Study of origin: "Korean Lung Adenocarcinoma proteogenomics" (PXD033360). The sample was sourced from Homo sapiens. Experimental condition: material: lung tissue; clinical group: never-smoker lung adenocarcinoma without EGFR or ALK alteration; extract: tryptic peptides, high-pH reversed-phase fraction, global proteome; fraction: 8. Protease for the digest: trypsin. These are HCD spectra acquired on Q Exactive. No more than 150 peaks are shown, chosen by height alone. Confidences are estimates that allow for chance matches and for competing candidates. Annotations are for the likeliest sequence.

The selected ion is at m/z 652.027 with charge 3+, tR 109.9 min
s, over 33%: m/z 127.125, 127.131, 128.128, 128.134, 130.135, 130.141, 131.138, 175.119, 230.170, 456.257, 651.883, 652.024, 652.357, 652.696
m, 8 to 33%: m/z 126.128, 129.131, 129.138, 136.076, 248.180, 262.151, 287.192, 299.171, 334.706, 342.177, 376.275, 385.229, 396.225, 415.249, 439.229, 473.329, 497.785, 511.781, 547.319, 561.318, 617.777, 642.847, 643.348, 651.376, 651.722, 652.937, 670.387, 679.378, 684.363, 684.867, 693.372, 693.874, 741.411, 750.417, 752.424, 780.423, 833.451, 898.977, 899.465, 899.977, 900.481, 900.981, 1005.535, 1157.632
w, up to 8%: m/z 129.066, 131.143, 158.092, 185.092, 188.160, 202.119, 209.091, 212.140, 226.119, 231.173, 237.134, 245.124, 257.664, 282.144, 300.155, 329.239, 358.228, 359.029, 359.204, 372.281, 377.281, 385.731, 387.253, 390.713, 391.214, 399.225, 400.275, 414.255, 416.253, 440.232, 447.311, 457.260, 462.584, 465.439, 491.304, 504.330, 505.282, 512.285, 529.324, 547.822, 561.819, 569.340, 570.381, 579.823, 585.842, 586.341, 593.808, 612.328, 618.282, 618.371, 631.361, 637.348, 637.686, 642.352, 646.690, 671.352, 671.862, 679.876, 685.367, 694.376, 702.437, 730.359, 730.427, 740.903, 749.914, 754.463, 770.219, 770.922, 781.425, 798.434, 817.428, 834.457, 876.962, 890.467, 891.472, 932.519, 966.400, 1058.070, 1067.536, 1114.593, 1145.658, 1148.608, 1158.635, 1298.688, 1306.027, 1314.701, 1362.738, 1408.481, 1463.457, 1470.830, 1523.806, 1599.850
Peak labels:
mz,ion
175.119,y_1 +R
262.151,y_2 +S
359.204,y_3 +P
456.257,y_4 +P
569.340,y_5 +L
670.387,y_6 +T
833.451,y_7 +Y
932.519,y_8 +V
1157.632,y_10 +PQ
287.192,b_1 +[TMT6plex]-G
415.249,b_2 +Q
334.706,b_4++ +PR
399.225,b_5++ +E
511.781,b_7++ +PQ
561.318,b_8++ +V
642.847,b_9++ +Y
693.372,b_10++ +T
749.914,b_11++ +L
798.434,b_12++ +P
158.092,y_1-NH3
245.124,y_2-NH3
342.177,y_3-NH3
439.229,y_4-NH3
780.423,b_5-NH3
390.713,b_5-NH3++
1005.535,b_7-NH3
684.363,b_10-H2O++
740.903,b_11-H2O++
387.253,a_2
652.024,p+++
185.092,int. PS
226.119,int. QP
282.144,int. PPS
136.076,imm Y
230.170,tag ion
126.128,tag reporter
127.125,tag reporter
127.131,tag reporter
128.128,tag reporter
128.134,tag reporter
129.131,tag reporter
129.138,tag reporter
130.135,tag reporter
130.141,tag reporter
131.138,tag reporter
131.143,tag reporter
231.173,tag ion M+1
391.214,b_5-NH3++ M+1
416.253,b_2 M+1
440.232,y_4-NH3 M+1
457.260,y_4 M+1
512.285,b_7++ M+1
561.819,b_8++ M+1
643.348,b_9++ M+1
652.357,p+++ M+1
652.696,p+++ M+2
684.867,b_10-H2O++ M+1
685.367,b_10-H2O++ M+2
693.874,b_10++ M+1
694.376,b_10++ M+2
781.425,b_5-NH3 M+1
834.457,y_7 M+1
1158.635,y_10 M+1
Sequence: [TMT6plex]-GQPREPQVYTLPPSR - confident
Chemical formula: C84[13C]4H141N24[15N]O25; Calculated monoisotopic mass: 1953.0635 Da; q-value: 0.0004